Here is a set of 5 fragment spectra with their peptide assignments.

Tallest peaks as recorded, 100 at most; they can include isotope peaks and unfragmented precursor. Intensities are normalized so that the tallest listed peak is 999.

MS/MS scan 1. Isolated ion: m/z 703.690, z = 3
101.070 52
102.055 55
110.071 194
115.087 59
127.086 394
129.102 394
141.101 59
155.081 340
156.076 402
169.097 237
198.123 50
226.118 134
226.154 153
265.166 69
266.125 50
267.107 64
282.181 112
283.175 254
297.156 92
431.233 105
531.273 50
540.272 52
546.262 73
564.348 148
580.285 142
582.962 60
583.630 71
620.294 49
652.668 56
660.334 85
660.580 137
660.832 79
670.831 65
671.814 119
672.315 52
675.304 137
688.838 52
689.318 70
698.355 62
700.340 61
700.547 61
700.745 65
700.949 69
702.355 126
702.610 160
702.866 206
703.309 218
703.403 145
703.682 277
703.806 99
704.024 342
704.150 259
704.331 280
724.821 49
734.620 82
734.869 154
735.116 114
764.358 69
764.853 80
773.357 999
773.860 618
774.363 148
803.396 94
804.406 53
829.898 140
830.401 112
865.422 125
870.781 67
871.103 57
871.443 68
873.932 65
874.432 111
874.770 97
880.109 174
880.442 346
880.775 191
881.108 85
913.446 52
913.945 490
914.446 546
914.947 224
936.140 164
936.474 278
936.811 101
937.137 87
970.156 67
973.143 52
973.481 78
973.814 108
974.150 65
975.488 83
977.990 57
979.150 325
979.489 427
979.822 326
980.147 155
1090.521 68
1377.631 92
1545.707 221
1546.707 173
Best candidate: GPKPALPAGTEDTAKEDAANR
Match confidence: 99%
Alternatives: none in contention
Cleavages seen: 14 of 20
Taxon: Homo sapiens
Order not shown by the fragments: G1-P2, G9-E11, A18-R21
Peak labels: 102.06: imm. E, 127.09: a2, 141.10: int PA-CO, 155.08: b2, 169.10: int PA, 226.12: int PAG, 226.15: int PK, 265.17: b3-H2O, 282.18: int PAL, 283.18: b3, 431.23: y4, 546.26: y5, 564.35: b6, 675.30: y6, 689.32: y13++, 724.82: y14++, 764.36: y15-H2O++, 764.85: y15-NH3++, 773.36: y15++, 773.86: y15++ M+1, 774.36: y15++ M+2, 803.40: y7, 804.41: y7 M+1, 829.90: y16++, 830.40: y16++ M+1, 865.42: y17++, 874.43: y8, 913.95: y18++, 914.45: y18++ M+1, 914.95: y18++ M+2, 975.49: y9, 977.99: y19++, 1090.52: y10, 1377.63: y13, 1545.71: y15, 1546.71: y15 M+1

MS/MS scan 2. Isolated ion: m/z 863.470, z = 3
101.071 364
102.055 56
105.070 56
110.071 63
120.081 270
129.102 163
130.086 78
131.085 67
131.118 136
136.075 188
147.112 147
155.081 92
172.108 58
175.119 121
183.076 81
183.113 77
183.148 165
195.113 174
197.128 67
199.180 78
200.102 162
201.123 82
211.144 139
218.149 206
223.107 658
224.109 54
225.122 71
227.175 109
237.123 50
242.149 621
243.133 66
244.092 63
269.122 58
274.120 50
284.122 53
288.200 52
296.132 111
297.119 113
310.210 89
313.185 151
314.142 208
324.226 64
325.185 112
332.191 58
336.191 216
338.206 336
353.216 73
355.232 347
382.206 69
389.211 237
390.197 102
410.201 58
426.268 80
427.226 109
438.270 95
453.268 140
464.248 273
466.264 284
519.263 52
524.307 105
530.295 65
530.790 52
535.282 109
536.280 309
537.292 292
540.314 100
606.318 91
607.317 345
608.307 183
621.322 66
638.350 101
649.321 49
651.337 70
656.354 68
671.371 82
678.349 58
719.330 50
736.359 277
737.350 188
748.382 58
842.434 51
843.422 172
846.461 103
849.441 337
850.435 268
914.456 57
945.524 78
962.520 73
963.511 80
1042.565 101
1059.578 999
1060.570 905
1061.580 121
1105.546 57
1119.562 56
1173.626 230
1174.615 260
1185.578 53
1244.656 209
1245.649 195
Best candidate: KMKGTLEDQIISANPLLEAFGNAK
Match confidence: 90%
Alternatives: none in contention
Cleavages seen: 12 of 23
Taxon: Homo sapiens
Order not shown by the fragments: K1-S12
Peak labels: 101.07: imm. Q, 102.06: imm. E, 120.08: imm. F, 129.10: y1-H2O, 130.09: y1-NH3, 147.11: y1, 195.11: y4++, 201.12: y2-NH3, 218.15: y2, 324.23: int PLL, 325.19: int NPL, 332.19: y3, 355.23: int QII, 389.21: y4, 438.27: int NPLL, 453.27: int PLLE, 524.31: int PLLEA, 530.30: y10++, 536.28: y5, 607.32: y6, 671.37: int PLLEAF, 719.33: y7-NH3, 736.36: y7, 849.44: y8, 962.52: y9, 1059.58: y10, 1173.63: y11, 1244.66: y12, 1245.65: y12 M+1

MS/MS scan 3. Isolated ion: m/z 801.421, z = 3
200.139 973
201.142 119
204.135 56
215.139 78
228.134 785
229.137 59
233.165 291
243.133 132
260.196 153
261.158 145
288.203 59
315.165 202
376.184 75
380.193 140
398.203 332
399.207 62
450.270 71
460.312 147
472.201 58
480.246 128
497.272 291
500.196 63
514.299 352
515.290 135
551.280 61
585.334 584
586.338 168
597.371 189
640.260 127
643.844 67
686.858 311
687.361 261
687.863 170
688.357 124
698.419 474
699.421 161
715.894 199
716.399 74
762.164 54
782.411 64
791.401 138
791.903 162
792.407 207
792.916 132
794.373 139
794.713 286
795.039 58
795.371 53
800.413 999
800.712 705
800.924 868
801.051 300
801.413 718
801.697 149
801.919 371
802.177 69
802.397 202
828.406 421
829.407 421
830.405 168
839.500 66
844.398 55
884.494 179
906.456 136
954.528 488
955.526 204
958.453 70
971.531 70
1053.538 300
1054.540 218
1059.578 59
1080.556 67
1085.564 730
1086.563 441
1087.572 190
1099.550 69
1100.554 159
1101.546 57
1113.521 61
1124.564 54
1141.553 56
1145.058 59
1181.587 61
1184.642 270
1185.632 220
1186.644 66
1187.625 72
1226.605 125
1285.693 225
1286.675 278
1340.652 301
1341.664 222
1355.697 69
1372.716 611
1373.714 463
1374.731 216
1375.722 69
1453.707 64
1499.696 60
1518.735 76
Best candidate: (carb)-M(ox)NKTIRNLSTVMDEIHTVLK
Match confidence: 99%
Alternatives: none in contention
Cleavages seen: 9 of 19
Taxon: Homo sapiens
Order not shown by the fragments: M1-L8, E14-I15, T17-V18, L19-K20
Peak labels: 260.20: y2, 315.17: int NLS, 380.19: int EIH, 460.31: y4, 597.37: y5, 686.86: y12++, 687.36: y12++ M+1, 687.86: y12++ M+2, 791.90: y14-NH3++, 792.41: y14-NH3++ M+1, 792.92: y14-NH3++ M+2, 839.50: y7, 954.53: y8, 955.53: y8 M+1, 1085.56: y9, 1086.56: y9 M+1, 1087.57: y9 M+2, 1099.55: b9-H2O, 1100.55: b9-NH3, 1184.64: y10, 1285.69: y11, 1355.70: y12-NH3, 1372.72: y12, 1373.71: y12 M+1

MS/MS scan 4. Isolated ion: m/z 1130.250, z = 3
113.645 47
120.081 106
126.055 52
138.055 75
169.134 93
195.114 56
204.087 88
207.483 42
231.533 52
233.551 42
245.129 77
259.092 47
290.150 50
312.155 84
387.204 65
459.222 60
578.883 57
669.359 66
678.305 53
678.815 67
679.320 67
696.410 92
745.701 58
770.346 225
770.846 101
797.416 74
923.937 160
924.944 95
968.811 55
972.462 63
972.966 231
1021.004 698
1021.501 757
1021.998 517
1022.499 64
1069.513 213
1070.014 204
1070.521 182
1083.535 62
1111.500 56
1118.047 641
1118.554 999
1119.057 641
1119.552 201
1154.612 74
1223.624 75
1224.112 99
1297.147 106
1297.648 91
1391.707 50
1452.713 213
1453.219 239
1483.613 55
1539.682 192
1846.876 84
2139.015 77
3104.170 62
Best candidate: AAFPVPDVFPLPPPPPPLPSPGQASHC(cam)SSPATR
Match confidence: 90%
Alternatives: none in contention
Cleavages seen: 10 of 32
Taxon: Homo sapiens
Order not shown by the fragments: A1-F3, V5-V8, F9-L11, P16-L18, P19-S20, P21-R33
Peak labels: 120.08: imm. F, 195.11: int PP, 245.13: int FP, 290.15: b3, 312.16: int VPD, 387.20: b4, 459.22: int PDVF, 669.36: int PDVFPL, 678.31: y13++, 770.35: y15++, 770.85: y15++ M+1, 797.42: b8, 923.94: y18++, 972.46: y19++, 1021.00: y20++, 1021.50: y20++ M+1, 1022.00: y20++ M+2, 1022.50: y20++ M+3, 1069.51: y21++, 1070.01: y21++ M+1, 1070.52: y21++ M+2, 1118.05: y22++, 1118.55: y22++ M+1, 1119.06: y22++ M+2, 1119.55: y22++ M+3, 1154.61: b11, 1539.68: y15, 1846.88: y18

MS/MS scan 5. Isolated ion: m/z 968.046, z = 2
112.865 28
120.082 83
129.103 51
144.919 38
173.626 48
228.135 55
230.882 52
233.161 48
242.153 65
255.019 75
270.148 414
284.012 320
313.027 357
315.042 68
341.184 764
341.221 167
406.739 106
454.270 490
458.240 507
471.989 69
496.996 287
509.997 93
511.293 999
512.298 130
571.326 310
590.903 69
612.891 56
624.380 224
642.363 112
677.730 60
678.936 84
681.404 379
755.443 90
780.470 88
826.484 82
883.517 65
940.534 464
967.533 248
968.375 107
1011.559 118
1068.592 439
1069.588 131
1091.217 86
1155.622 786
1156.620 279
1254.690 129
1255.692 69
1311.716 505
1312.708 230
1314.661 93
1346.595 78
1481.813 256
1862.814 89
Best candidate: (ac)-AGVALGLGVSGAGGALALGPER
Match confidence: 99%
Alternatives: none in contention
Cleavages seen: 16 of 21
Taxon: Homo sapiens
Order not shown by the fragments: A1-V3, G19-R22
Peak labels: 228.14: int GVA, 242.15: a3, 270.15: b3, 341.18: b4, 341.22: int GVAL, 454.27: b5, 458.24: y4, 511.29: b6, 512.30: b6 M+1, 571.33: y5, 624.38: b7, 642.36: y6, 681.40: b8, 755.44: y7, 780.47: b9, 826.48: y8, 883.52: y9, 940.53: y10, 1011.56: y11, 1068.59: y12, 1069.59: y12 M+1, 1155.62: y13, 1156.62: y13 M+1, 1254.69: y14, 1255.69: y14 M+1, 1311.72: y15, 1312.71: y15 M+1, 1481.81: y17

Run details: The sample originates from Homo sapiens. Fragmentation = HCD.